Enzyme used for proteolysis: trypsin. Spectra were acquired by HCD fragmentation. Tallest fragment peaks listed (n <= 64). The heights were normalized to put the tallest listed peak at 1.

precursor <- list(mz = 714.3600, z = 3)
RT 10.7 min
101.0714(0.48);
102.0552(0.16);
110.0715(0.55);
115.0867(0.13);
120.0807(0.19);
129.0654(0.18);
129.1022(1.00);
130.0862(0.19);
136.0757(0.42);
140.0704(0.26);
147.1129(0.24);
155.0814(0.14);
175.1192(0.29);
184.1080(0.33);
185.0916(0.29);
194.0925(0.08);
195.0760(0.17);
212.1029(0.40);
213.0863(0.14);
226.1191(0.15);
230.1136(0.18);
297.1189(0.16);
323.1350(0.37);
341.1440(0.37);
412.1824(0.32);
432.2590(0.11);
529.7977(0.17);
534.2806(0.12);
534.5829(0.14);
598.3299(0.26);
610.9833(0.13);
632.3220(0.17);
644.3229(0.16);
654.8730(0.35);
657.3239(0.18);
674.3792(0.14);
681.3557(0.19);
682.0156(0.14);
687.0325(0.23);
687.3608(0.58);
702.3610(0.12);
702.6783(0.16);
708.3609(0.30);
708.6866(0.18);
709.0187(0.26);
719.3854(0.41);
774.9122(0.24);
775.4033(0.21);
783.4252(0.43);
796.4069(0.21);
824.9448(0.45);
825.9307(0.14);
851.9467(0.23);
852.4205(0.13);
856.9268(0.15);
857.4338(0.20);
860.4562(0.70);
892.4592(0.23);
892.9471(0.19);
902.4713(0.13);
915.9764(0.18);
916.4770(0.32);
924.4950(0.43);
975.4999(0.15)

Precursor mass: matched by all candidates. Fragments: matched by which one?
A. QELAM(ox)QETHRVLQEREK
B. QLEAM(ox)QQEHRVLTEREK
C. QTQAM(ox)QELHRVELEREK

The answer is C.

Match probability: 0.90
Marked peaks:
129.1022: y1-18
860.4562: y14-64^2+
110.0715: immonium H
101.0714: a1
824.9448: y13-64^2+
783.4252: y12^2+
719.3854: y11^2+
212.1029: b2-18
341.1440: b3-17
654.8730: y10^2+
412.1824: b4-17
708.3609: precursor-18^3+
709.0187: precursor-17^3+ isotope
598.3299: y9^2+
147.1129: y1
774.9122: y12-17^2+
892.4592: y14^2+
857.4338: y13^2+ isotope
130.0862: y1-17
230.1136: b2
708.6866: precursor-17^3+
529.7977: y8^2+
102.0552: immonium E
856.9268: y13^2+
674.3792: y5
213.0863: b2-17
432.2590: y3